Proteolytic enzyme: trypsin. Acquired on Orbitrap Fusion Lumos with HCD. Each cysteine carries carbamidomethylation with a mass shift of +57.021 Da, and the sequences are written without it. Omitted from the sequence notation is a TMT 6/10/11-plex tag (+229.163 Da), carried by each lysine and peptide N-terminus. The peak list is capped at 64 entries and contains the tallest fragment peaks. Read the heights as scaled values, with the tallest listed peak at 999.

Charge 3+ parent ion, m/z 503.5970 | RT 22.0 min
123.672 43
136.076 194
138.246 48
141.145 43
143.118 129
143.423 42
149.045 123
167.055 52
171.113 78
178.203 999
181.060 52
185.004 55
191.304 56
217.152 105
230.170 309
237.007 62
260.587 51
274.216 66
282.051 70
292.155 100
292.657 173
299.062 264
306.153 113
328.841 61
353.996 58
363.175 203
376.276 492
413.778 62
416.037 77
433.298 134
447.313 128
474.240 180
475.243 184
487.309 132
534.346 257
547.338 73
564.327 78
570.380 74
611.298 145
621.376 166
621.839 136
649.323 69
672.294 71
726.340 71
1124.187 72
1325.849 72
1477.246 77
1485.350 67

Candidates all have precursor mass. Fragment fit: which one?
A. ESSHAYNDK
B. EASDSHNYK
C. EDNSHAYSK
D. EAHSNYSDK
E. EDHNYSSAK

The answer is E.

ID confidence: almost certain
Fragment matches: 136.08: imm. Y | 230.17: whole tag | 306.15: b3++ | 363.18: b4++ | 376.28: y1 | 447.31: y2 | 474.24: b2 | 534.35: y3 | 611.30: b3 | 621.38: y4